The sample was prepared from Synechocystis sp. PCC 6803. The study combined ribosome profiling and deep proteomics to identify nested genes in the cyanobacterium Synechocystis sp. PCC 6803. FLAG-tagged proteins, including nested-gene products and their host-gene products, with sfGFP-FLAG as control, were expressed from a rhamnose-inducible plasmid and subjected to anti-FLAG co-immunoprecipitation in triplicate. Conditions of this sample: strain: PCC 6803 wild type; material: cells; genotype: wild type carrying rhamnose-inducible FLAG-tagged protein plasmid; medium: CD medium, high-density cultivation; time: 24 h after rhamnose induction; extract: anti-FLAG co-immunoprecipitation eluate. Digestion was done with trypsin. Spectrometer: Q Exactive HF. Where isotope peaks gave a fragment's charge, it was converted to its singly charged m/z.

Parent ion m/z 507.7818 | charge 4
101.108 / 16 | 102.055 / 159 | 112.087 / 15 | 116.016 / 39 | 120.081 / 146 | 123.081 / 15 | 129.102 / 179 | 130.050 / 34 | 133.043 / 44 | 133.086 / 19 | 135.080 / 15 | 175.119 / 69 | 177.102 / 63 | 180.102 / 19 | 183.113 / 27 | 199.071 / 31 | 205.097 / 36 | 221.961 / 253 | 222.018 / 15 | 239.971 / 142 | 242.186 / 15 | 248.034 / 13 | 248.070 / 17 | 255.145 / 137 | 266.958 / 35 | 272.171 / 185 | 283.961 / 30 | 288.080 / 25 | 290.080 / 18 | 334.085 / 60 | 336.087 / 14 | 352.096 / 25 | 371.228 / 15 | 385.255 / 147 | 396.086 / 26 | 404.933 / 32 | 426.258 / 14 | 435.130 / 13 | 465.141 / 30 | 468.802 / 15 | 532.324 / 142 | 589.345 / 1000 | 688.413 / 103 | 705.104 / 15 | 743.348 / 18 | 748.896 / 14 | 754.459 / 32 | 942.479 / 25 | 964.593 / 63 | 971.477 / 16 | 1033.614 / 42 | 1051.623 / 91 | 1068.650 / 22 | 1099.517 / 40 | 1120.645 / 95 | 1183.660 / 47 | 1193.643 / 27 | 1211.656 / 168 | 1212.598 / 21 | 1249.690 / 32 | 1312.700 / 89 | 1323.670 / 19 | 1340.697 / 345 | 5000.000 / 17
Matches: {"KLEQVRPISC[Carbamidomethyl]EVGFLPR": 0.99}
Formula: C90H150N26O25S
Calculated mass: 2027.0986 Da
Matched intensity: 70%
Cleavages seen: 13 of 16
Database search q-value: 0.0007
Protein match: Polyribonucleotide nucleotidyltransferase (pnp, P72659)
Protein positions: 329-345
Observed mass: 2027.098 Da
Peak assignments:
101.108 / 16 <a1+> | 102.055 / 159 <imm(E)> | 112.087 / 15 <imm(R-NH3)> | 116.016 / 39 <?> | 120.081 / 146 <imm(F)> | 123.081 / 15 <?> | 129.102 / 179 <?> | 130.050 / 34 <?> | 133.043 / 44 <imm(C(cam))> | 133.086 / 19 <?> | 135.080 / 15 <?> | 175.119 / 69 <y1+> | 177.102 / 63 <internal GF-CO> | 180.102 / 19 <?> | 183.113 / 27 <?> | 199.071 / 31 <?> | 205.097 / 36 <internal GF> | 221.961 / 253 <?> | 222.018 / 15 <?> | 239.971 / 142 <?> | 242.186 / 15 <b2+> | 248.034 / 13 <?> | 248.070 / 17 <internal SC[Carbamidomethyl]> | 255.145 / 137 <y2-NH3+> | 266.958 / 35 <?> | 272.171 / 185 <y2+> | 283.961 / 30 <?> | 288.080 / 25 <?> | 290.080 / 18 <internal C[Carbamidomethyl]E> | 334.085 / 60 <?> | 336.087 / 14 <?> | 352.096 / 25 <?> | 371.228 / 15 <b3+> | 385.255 / 147 <y3+> | 396.086 / 26 <?> | 404.933 / 32 <?> | 426.258 / 14 <b7++> | 435.130 / 13 <?> | 465.141 / 30 <?> | 468.802 / 15 <?> | 532.324 / 142 <y4+> | 589.345 / 1000 <y5+> | 688.413 / 103 <y6+> | 705.104 / 15 <?> | 743.348 / 18 <?> | 748.896 / 14 <b13++> | 754.459 / 32 <b6+> | 942.479 / 25 <?> | 964.593 / 63 <b8+> | 971.477 / 16 <?> | 1033.614 / 42 <b9-H2O+> | 1051.623 / 91 <b9+> | 1068.650 / 22 <?> | 1099.517 / 40 <?> | 1120.645 / 95 <?> | 1183.660 / 47 <a10+> | 1193.643 / 27 <b10-H2O+> | 1211.656 / 168 <b10+> | 1212.598 / 21 <?> | 1249.690 / 32 <?> | 1312.700 / 89 <a11+> | 1323.670 / 19 <b11-NH3+> | 1340.697 / 345 <b11+> | 5000.000 / 17 <?>